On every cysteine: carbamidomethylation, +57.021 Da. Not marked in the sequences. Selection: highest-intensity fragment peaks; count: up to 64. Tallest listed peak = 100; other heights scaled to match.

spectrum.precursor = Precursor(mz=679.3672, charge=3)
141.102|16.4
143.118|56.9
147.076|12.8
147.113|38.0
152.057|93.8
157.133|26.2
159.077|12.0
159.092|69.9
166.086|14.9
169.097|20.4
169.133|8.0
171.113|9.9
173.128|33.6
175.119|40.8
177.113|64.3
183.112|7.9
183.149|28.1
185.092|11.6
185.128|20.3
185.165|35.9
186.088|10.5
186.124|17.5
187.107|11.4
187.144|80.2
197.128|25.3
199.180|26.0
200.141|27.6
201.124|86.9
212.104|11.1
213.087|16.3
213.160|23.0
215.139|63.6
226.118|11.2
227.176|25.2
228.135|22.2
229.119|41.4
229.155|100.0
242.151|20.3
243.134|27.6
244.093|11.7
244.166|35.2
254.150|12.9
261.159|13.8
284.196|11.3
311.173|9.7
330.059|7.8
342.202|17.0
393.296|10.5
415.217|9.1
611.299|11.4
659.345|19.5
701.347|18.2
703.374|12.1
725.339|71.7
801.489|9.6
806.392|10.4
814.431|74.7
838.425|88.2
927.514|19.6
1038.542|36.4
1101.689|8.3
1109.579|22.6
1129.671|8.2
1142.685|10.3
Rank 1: DKEVTGALIASLINCYIR
Reliability: probable, 90%
Next best: nothing close
Chemical formula: C89H150N24O28S; Precursor mass error: +1.3 ppm; Share of listed intensity explained: 23%; Bonds covered: 8 of 17; Protein match: Nuclear pore complex protein Nup155 (Nup155, Q99P88); Residues the ladder does not order: D1-A7, S11-L12, C15-I17
Peak identities:
- 175.12: y1
- 226.12: b2-H2O
- 242.15: int. GAL
- 611.30: y4
- 701.35: b7
- 725.34: y5
- 814.43: b8
- 838.43: y6
- 927.51: b9
- 1038.54: y8
- 1109.58: y9

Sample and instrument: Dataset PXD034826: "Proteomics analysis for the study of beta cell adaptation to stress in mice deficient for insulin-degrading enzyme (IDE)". Organism(s): Mus musculus. Sample details: strain: NOD; material: pancreatic islets. Digestion enzyme: trypsin. Acquisition was done on timsTOF. Peaks come from MaxQuant's processed lists, in which most multiply charged fragments are given as 1+.